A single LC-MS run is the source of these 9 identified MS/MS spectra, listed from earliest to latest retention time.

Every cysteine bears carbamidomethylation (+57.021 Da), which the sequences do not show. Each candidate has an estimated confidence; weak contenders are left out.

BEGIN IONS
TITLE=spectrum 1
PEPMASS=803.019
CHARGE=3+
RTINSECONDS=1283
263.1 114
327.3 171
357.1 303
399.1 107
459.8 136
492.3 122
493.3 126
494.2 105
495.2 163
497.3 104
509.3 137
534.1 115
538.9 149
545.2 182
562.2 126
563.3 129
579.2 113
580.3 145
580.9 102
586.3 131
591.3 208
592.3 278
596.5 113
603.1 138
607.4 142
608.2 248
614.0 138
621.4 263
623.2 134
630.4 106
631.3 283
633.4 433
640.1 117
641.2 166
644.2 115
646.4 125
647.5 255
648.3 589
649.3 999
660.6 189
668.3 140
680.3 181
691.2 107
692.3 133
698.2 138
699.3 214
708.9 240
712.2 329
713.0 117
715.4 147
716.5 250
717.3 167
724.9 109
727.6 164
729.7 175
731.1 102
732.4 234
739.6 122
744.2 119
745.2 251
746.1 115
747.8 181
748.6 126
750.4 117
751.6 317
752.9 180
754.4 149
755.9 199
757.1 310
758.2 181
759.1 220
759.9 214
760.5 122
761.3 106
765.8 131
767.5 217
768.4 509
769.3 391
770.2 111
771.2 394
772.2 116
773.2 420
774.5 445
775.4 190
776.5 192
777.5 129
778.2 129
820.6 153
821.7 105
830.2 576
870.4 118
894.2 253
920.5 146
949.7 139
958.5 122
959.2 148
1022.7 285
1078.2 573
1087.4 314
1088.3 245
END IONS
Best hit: SM[Oxidation]EQEQAPERENETVSQENR
How sure: probable, 95%
Lower-ranked matches: none in contention
Formula: C93H151N31O42S
Share of listed intensity explained: 11%
Backbone bonds with an ion: 7 of 19
Protein: Uncharacterized protein (TCDM_01305, V5BUH4)
Residues the ladder does not order: S1-M2, A7-T14, S16-R20
Peak annotations:
- 633.4: y5
- 732.4: y6
- 830.2: y14²⁺
- 894.2: y15²⁺
- 958.5: y16²⁺
- 1022.7: y17²⁺
- 1087.4: y18²⁺
- 492.3: b4

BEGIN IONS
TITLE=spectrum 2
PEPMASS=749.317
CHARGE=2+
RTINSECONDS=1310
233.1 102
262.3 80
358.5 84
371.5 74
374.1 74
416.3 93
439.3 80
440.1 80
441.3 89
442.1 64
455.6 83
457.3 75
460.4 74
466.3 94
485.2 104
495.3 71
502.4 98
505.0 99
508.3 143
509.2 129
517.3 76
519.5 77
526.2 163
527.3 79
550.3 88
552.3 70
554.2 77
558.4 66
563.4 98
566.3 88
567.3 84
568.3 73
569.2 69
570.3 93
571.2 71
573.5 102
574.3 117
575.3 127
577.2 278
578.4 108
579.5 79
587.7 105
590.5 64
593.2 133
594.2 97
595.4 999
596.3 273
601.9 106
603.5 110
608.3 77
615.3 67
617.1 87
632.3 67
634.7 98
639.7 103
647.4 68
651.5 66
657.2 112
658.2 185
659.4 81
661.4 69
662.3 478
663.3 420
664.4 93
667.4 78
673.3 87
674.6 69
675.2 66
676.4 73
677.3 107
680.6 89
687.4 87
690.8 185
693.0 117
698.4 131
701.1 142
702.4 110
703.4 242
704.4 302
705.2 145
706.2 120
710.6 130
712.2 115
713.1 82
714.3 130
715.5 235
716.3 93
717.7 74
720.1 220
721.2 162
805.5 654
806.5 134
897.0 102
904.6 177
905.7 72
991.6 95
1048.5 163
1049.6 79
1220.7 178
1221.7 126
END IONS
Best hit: YNGDGSVACESNPK
How sure: secure, 99%
Lower-ranked matches: none in contention
Formula: C60H92N18O25S
Share of listed intensity explained: 18%
Backbone bonds with an ion: 7 of 13
Protein: Succinyl-CoA:3-ketoacid-coenzyme A transferase (TCDM_01578, V5DQB8)
Residues the ladder does not order: Y1-N2, G3-D4, A8-C9, E10-S11, N12-K14
Peak annotations:
- 358.5: y3
- 574.3: y5
- 805.5: y7
- 904.6: y8
- 991.6: y9
- 1048.5: y10
- 1220.7: y12
- 577.2: b6-NH3
- 675.2: b7-H2O
- 676.4: b7-NH3
- 566.3: a6
- 806.5: y7 13C
- 905.7: y8 13C
- 1049.6: y10 13C
- 1221.7: y12 13C

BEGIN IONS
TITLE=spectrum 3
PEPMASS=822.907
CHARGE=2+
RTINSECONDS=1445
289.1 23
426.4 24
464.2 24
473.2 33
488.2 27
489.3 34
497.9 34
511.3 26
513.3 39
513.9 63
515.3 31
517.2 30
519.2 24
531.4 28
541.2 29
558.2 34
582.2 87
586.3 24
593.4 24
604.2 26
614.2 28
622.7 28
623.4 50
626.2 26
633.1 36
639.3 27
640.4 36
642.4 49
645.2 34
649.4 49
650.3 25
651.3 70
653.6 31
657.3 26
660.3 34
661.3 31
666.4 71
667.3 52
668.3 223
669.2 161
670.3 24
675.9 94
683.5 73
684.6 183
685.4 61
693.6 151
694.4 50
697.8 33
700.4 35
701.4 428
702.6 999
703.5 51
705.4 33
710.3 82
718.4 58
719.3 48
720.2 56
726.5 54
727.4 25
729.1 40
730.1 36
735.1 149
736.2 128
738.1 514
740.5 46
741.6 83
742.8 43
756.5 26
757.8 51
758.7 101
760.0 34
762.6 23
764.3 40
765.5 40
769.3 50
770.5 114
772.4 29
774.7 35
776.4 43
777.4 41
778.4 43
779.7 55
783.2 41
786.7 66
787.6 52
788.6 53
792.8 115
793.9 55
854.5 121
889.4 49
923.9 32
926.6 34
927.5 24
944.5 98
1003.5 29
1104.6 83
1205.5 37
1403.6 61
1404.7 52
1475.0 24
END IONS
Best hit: AVAPTTTNSTPPSSDAK
How sure: secure, 99%
Lower-ranked matches: none in contention
Formula: C68H113N19O28
Share of listed intensity explained: 42%
Backbone bonds with an ion: 8 of 16
Residues the ladder does not order: A1-V2, P4-T5, S9-T10, P12-K17
Peak annotations:
- 604.2: y6
- 701.4: y7
- 889.4: y9
- 1003.5: y10
- 1104.6: y11
- 1205.5: y12
- 1403.6: y14
- 702.6: y14²⁺
- 738.1: y15²⁺
- 642.4: b7
- 756.5: b8
- 944.5: b10
- 489.3: y5-H2O
- 684.6: y7-NH3
- 693.6: y14-H2O²⁺
- 926.6: b10-H2O
- 513.3: a6
- 685.4: y7-NH3 13C
- 1404.7: y14 13C

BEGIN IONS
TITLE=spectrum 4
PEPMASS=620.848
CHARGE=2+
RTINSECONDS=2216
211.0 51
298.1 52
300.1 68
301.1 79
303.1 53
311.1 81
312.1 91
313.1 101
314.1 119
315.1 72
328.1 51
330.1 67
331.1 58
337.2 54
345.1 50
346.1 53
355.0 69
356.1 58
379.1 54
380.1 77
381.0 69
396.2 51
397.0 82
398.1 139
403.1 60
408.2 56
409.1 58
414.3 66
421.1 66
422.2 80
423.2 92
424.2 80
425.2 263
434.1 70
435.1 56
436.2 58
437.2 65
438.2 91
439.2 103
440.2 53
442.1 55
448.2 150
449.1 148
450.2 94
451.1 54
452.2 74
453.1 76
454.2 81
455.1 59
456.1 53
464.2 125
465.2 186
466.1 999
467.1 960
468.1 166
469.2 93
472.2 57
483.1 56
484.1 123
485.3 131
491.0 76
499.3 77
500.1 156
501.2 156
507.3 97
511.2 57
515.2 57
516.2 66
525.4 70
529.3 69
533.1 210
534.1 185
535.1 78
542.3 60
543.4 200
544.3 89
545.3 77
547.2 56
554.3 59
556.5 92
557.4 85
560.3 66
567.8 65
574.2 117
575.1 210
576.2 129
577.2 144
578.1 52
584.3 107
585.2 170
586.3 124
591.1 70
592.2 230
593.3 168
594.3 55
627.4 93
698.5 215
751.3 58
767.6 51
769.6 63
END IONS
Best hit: ELQTAAAAAIGPK
How sure: probable, 90%
Lower-ranked matches: none in contention
Formula: C54H93N15O18
Share of listed intensity explained: 11%
Backbone bonds with an ion: 6 of 12
Protein: Mucin-associated surface protein (MASP) (TCDM_06099, V5BCQ7)
Residues the ladder does not order: E1-T4, G11-K13
Peak annotations:
- 301.1: y3
- 414.3: y4
- 485.3: y5
- 627.4: y7
- 698.5: y8
- 769.6: y9
- 472.2: b4
- 543.4: b5
- 454.2: b4-H2O
- 525.4: b5-H2O
- 556.5: y6 or y12²⁺
- 544.3: b5 13C

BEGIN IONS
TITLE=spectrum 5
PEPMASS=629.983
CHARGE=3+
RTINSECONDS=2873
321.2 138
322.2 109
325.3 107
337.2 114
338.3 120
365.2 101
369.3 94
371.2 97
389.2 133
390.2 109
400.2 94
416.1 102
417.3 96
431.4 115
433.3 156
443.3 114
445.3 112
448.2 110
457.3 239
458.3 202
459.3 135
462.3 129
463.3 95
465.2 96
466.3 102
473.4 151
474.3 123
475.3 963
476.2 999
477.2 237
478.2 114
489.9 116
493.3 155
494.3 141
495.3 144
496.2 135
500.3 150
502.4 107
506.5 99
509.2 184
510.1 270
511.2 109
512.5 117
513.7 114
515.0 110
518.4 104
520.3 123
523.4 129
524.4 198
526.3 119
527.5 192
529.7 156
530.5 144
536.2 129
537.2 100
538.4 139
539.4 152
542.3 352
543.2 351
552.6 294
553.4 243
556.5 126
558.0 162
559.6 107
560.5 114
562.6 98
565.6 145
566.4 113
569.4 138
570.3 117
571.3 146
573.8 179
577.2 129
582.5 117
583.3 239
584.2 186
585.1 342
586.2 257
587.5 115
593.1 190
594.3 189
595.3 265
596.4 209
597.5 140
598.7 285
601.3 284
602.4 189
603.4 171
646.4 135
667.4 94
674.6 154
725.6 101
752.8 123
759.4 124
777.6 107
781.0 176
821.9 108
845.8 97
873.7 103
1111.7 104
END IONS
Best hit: AANAGGVAISGLEMSQNAAR
How sure: secure, 99%
Lower-ranked matches: none in contention
Formula: C76H130N26O28S
Share of listed intensity explained: 9%
Backbone bonds with an ion: 8 of 19
Protein: glutamate dehydrogenase (NADP(+)) (TCDM_10134, V5AND5)
Residues the ladder does not order: N3-A4, G5-V7, A8-I9, S10-E13, S15-Q16, N17-A18, A19-R20
Peak annotations:
- 431.4: y4
- 646.4: y6
- 582.5: y11²⁺
- 674.6: y13²⁺
- 781.0: y16²⁺
- 873.7: y18²⁺
- 1111.7: b13
- 556.5: b13²⁺
- 821.9: b18²⁺
- 542.3: y5-NH3

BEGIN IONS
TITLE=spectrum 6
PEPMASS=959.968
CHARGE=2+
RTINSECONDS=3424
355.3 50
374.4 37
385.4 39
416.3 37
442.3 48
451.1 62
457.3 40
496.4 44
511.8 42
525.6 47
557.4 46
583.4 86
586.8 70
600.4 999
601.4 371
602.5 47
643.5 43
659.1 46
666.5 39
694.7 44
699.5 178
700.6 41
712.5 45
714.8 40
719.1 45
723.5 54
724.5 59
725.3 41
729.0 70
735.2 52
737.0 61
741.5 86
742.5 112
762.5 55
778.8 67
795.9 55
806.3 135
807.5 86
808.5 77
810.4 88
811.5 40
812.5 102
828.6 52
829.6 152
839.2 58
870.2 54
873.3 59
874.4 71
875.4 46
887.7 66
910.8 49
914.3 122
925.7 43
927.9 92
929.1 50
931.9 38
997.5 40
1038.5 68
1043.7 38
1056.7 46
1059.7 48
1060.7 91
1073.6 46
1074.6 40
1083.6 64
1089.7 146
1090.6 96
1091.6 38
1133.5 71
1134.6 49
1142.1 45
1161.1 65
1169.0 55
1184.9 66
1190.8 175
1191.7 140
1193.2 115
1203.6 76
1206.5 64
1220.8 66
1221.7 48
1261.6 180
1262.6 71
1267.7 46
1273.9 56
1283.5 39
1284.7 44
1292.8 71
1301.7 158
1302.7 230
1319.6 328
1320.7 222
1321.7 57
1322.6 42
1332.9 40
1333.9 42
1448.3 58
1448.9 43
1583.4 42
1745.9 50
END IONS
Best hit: VWSVDAATFNEVPEAQR
How sure: secure, 99%
Lower-ranked matches: none in contention
Formula: C85H127N23O28
Share of listed intensity explained: 47%
Backbone bonds with an ion: 7 of 16
Protein: Immunodominant antigen (TCDM_05424, V5AYZ2)
Residues the ladder does not order: V1-A6, F9-N10, P13-E14, A15-R17
Peak annotations:
- 374.4: y3
- 600.4: y5
- 699.5: y6
- 828.6: y7
- 1089.7: y9
- 1190.8: y10
- 1261.6: y11
- 1220.8: b11
- 1319.6: b12
- 583.4: y5-NH3
- 810.4: y7-H2O
- 355.3: b3-H2O
- 812.5: b8-H2O
- 1073.6: b10-H2O
- 1203.6: b11-NH3
- 1301.7: b12-H2O
- 1302.7: b12-NH3
- 601.4: y5 13C
- 700.6: y6 13C
- 1090.6: y9 13C
- 1191.7: y10 13C
- 1221.7: b11 13C
- 1262.6: y11 13C
- 1320.7: b12 13C

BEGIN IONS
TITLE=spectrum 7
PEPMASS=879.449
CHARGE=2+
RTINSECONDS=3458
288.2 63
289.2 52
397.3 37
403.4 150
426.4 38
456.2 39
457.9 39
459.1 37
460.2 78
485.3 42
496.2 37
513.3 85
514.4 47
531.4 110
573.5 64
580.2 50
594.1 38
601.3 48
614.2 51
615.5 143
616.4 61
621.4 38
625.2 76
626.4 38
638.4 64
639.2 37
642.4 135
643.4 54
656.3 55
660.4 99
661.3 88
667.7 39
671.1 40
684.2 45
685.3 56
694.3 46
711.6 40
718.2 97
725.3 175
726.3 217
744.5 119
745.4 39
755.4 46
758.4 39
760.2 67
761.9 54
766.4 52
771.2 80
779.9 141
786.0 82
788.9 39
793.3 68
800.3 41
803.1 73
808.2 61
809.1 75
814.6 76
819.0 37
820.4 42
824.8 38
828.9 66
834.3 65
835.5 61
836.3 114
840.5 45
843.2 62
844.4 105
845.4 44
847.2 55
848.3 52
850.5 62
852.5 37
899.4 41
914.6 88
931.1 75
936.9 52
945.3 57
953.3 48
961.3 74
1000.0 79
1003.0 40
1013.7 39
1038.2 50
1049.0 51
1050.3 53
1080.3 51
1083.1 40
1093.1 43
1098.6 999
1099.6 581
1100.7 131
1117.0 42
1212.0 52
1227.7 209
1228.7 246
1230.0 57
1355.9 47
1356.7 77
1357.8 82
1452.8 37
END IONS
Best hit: TVNSEEPSGLELVDLR
How sure: secure, 99%
Lower-ranked matches: none in contention
Formula: C74H124N20O29
Share of listed intensity explained: 43%
Backbone bonds with an ion: 8 of 15
Protein: Amidinotransferase (TCDM_02841, V5B5E2)
Residues the ladder does not order: T1-S4, P7-S8, G9-L10, L12-V13, L15-R16
Peak annotations:
- 288.2: y2
- 403.4: y3
- 615.5: y5
- 744.5: y6
- 914.6: y8
- 1098.6: y10
- 1227.7: y11
- 1356.7: y12
- 531.4: b5
- 660.4: b6
- 844.4: b8
- 1355.9: b13
- 840.5: y7-NH3
- 513.3: b5-H2O
- 642.4: b6-H2O
- 1452.8: b14-H2O
- 1228.7: a12
- 616.4: y5 13C
- 745.4: y6 13C
- 845.4: b8 13C
- 1099.6: y10 13C
- 1357.8: y12 13C

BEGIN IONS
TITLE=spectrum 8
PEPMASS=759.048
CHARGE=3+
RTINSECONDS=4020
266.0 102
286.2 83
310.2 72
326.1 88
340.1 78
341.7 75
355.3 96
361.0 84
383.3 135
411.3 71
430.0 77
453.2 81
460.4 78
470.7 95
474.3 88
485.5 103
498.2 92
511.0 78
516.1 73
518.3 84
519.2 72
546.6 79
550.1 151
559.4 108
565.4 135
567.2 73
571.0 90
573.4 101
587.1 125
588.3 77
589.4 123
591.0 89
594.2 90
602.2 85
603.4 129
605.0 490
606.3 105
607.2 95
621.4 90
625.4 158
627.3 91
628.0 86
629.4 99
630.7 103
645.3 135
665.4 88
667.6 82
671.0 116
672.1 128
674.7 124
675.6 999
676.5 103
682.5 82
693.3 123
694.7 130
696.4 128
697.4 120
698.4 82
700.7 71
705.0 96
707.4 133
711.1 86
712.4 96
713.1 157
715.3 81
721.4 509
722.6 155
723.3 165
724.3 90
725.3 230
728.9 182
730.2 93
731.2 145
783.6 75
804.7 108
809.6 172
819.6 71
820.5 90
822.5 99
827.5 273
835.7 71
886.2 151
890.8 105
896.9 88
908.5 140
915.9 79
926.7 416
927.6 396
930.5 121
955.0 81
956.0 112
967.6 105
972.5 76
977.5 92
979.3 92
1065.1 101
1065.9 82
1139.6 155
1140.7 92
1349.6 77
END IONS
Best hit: VKLEEVEVPLGDDMPQWYK
How sure: secure, 99%
Lower-ranked matches: none in contention
Formula: C104H159N23O32S
Share of listed intensity explained: 25%
Backbone bonds with an ion: 10 of 18
Protein: Thiol-dependent reductase 1 (TCDM_06784, V5DBY4)
Residues the ladder does not order: V1-E7, G11-D12, P15-Q16
Peak annotations:
- 310.2: y2
- 721.4: y5
- 967.6: y7
- 1139.6: y9
- 627.3: y10²⁺
- 1349.6: y11
- 675.6: y11²⁺
- 827.5: b7
- 926.7: b8
- 712.4: b13²⁺
- 890.8: b16²⁺
- 1065.1: b18²⁺
- 908.5: b8-H2O
- 1140.7: y9 13C

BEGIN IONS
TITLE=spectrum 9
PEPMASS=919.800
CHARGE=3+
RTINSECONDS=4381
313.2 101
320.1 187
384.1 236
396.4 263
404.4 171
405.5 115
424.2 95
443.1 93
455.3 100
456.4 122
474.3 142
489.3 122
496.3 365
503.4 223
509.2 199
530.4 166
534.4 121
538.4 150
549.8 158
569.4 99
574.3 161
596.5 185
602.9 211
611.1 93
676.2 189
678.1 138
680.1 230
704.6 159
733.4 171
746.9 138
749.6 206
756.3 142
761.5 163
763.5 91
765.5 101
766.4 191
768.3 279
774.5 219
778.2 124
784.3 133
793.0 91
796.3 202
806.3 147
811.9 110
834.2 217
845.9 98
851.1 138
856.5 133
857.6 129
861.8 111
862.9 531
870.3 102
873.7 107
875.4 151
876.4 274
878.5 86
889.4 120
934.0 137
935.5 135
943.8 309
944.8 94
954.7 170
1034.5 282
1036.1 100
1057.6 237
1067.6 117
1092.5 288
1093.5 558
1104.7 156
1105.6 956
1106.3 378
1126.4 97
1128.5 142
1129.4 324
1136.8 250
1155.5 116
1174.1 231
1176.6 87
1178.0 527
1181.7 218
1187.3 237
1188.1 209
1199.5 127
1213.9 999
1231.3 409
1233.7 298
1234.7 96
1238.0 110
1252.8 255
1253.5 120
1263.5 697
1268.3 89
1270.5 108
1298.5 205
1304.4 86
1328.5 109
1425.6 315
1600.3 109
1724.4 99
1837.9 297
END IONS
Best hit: LGITYPEVYNM[Oxidation]QVQAIM[Oxidation]EAAVAVSK
How sure: secure, 99%
Lower-ranked matches: none in contention
Formula: C122H197N29O39S2
Share of listed intensity explained: 23%
Backbone bonds with an ion: 9 of 24
Protein: pyruvate, phosphate dikinase (TCDM_00696, V5BBD4)
Residues the ladder does not order: L1-I3, Y5-Q12, I16-A19, A22-K25
Peak annotations:
- 404.4: y4
- 503.4: y5
- 574.3: y6
- 1034.5: y10
- 1105.6: y11
- 1233.7: y12
- 1187.3: y21²⁺
- 1238.0: y22²⁺
- 1425.6: b12
- 862.9: b15²⁺
- 1092.5: b19²⁺
- 1178.0: b21²⁺
- 530.4: b5-H2O
- 774.5: y8 or b7
- 1234.7: y12 13C

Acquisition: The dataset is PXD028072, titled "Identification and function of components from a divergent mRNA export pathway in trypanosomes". Sample: Trypanosoma cruzi Dm28c. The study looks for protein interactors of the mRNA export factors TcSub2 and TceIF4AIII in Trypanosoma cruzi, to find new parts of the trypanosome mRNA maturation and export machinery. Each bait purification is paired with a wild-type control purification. Conditions of this sample: strain: Dm28c; treatment: pull-down bait TceIF4AIII. Proteins were digested with trypsin. Analysis was carried out on LTQ Orbitrap XL ETD. The fragment scans are low resolution (about ±0.5 m/z).